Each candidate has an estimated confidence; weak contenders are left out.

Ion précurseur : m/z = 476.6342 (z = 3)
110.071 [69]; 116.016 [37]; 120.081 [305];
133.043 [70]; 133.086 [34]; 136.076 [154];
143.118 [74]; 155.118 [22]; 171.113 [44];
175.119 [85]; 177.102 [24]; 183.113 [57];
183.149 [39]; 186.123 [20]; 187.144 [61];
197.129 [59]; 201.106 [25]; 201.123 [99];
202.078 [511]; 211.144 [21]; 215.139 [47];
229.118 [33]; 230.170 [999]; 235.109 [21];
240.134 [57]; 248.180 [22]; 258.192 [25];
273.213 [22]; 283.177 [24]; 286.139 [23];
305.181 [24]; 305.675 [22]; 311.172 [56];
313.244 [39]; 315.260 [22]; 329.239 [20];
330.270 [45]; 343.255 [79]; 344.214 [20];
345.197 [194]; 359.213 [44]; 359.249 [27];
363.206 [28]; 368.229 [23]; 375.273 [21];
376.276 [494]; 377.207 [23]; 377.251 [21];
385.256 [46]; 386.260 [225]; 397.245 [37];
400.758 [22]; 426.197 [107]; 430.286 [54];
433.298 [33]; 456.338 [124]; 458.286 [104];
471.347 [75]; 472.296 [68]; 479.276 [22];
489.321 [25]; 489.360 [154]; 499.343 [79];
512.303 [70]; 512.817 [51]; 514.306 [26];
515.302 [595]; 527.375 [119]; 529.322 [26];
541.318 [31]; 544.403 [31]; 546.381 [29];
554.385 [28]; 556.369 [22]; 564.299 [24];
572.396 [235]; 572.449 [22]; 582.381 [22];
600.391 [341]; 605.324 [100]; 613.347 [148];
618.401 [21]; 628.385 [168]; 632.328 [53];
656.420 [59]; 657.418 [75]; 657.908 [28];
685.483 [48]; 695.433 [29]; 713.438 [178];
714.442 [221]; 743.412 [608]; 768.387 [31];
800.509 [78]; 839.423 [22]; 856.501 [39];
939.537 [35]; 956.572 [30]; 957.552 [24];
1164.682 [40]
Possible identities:
1. (+229.16)-DIGIDIT(-18.01)LK(+229.16), probability 0.85
Modifications: a TMT 6/10/11-plex tag on the N-terminus, dehydration on T7 and a TMT 6/10/11-plex tag on K9 | Formula: C60[13C]8H116N12[15N]2O18 | Calculated mass: 1426.8801 Da | Backbone bonds with an ion: 8 of 8 | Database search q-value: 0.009 | Protein: SusC/RagA family TonB-linked outer membrane protein (AOB46_06790, A0A0N0IX52) | Observed mass: 1426.881 Da
Matched peaks:
* 230.17 = intact tag
* 286.14 = int. GID
* 345.20 = b1+
* 359.25 = y1-NH3+
* 376.28 = y1+
* 400.76 = y5++
* 430.29 = a2+
* 458.29 = b2+
* 471.35 = y2-H2O+
* 489.36 = y2+
* 515.30 = b3+
* 554.39 = y3-H2O+
* 572.40 = y3+
* 600.39 = a4+
* 628.39 = b4+
* 685.48 = y4+
* 743.41 = b5+
* 800.51 = y5+
* 856.50 = b6+
* 939.54 = b7+

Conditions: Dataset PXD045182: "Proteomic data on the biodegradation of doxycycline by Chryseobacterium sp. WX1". The biological material was derived from Chryseobacterium sp. P567. Experimental condition: strain: WX1; material: cells; time: 24 h; medium: doxycycline degradation medium. Proteins were cut into peptides with trypsin. Spectra were acquired by HCD fragmentation; the instrument was Orbitrap Exploris 480.